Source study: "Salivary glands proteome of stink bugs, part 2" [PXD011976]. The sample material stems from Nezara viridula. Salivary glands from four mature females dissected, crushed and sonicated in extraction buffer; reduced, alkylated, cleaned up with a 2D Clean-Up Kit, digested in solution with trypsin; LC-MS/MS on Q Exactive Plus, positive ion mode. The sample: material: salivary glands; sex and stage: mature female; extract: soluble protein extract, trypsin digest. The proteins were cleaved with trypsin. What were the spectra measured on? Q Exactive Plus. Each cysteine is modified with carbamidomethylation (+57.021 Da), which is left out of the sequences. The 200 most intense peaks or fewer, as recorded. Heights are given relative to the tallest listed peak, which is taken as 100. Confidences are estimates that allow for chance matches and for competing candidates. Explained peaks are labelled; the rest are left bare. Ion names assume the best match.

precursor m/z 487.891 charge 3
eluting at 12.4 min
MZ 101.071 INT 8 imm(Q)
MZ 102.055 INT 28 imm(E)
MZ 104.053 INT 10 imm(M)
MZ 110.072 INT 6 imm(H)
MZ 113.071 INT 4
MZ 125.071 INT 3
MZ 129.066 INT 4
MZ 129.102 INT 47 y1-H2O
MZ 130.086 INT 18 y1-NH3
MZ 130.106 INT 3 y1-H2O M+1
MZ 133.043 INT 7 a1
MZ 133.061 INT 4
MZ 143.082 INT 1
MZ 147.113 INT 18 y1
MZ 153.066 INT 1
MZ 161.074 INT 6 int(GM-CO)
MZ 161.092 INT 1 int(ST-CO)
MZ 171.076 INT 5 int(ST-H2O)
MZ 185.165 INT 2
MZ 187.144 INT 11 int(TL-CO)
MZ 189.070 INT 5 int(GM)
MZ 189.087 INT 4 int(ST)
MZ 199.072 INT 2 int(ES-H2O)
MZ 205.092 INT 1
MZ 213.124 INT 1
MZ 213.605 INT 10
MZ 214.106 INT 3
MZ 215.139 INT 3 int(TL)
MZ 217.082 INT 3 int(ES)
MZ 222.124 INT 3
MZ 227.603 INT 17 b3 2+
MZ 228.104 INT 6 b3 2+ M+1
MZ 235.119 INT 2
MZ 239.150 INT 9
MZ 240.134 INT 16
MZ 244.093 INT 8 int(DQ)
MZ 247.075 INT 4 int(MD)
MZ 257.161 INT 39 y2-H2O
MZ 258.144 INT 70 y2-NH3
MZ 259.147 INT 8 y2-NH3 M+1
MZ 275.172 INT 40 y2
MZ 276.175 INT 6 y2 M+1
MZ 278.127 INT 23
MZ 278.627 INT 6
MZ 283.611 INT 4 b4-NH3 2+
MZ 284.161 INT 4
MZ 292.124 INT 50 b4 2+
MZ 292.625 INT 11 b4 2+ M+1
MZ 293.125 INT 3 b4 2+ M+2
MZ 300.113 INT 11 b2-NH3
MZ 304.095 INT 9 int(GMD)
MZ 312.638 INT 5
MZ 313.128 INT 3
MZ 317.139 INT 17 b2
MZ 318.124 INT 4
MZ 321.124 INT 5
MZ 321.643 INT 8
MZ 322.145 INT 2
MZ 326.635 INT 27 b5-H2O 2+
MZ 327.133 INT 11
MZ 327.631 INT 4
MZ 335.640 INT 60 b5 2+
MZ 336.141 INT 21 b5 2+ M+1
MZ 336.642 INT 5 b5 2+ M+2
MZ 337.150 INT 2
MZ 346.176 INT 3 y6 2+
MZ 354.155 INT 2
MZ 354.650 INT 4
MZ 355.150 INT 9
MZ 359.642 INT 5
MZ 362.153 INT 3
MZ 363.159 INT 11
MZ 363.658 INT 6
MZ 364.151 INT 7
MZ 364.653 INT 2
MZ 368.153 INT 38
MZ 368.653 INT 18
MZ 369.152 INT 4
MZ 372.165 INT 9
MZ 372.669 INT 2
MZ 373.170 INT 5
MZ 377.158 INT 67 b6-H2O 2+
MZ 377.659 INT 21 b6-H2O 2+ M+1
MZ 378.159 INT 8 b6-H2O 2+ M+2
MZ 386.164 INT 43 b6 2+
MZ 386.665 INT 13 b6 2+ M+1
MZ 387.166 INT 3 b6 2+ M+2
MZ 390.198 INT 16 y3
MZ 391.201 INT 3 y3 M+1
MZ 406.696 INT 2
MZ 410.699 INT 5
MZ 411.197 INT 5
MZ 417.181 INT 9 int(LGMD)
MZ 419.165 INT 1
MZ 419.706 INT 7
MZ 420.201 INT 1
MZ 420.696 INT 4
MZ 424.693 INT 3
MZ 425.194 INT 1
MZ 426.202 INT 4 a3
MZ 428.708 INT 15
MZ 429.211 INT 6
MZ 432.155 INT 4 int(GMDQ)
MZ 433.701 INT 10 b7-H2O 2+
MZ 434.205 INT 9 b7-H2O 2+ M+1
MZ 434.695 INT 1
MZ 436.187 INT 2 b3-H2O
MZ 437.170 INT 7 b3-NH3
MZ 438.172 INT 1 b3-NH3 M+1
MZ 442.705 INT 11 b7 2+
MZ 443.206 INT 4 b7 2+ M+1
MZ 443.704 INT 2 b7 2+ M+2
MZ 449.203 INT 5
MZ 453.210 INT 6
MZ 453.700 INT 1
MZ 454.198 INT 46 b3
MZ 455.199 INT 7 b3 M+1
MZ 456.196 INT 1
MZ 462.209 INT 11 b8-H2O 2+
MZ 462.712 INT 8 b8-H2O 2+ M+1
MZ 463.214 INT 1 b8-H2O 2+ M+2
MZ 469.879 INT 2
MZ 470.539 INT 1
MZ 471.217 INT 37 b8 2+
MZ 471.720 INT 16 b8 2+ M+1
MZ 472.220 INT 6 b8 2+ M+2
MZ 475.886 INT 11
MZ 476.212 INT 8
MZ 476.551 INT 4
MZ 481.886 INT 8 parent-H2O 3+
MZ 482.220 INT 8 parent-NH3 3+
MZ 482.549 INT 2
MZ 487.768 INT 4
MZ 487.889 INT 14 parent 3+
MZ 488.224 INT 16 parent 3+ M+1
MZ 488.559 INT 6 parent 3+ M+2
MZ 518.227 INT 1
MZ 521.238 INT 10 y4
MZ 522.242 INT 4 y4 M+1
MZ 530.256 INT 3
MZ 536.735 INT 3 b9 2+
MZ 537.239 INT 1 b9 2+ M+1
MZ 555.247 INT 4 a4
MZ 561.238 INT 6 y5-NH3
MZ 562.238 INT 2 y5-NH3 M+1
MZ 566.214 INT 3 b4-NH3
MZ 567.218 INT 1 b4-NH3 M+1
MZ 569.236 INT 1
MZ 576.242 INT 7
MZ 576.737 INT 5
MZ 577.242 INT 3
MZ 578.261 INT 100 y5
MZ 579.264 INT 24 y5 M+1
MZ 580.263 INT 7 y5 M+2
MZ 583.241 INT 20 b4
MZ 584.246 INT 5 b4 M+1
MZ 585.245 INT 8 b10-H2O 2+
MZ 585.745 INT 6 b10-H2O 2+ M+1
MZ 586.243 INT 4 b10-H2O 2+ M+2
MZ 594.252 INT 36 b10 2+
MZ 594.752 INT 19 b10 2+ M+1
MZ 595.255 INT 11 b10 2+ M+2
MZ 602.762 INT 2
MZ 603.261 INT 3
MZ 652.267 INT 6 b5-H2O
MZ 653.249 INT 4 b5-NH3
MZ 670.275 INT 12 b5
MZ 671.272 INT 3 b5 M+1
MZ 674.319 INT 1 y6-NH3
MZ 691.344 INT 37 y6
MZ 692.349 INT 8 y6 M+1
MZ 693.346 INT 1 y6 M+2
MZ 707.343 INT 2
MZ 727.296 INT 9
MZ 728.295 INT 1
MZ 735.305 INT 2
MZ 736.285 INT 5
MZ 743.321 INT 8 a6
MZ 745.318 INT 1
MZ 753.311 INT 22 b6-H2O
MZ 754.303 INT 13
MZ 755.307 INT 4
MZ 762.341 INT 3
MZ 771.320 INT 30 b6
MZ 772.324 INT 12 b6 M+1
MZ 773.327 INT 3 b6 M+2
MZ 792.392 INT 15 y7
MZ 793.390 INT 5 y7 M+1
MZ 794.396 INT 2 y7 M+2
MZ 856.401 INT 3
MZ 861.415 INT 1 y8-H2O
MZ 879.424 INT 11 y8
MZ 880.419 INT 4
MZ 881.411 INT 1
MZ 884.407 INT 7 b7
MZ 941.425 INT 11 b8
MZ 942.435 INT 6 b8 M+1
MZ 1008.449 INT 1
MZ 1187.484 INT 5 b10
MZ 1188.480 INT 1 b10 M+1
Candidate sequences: {"CRHESTLGMDQK": "near certain"}
Calculated monoisotopic mass: 1460.6500 Da
Bond coverage: 10 of 11
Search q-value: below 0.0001
Protein's organism: Nezara viridula
Order not shown by the fragments: C1-R2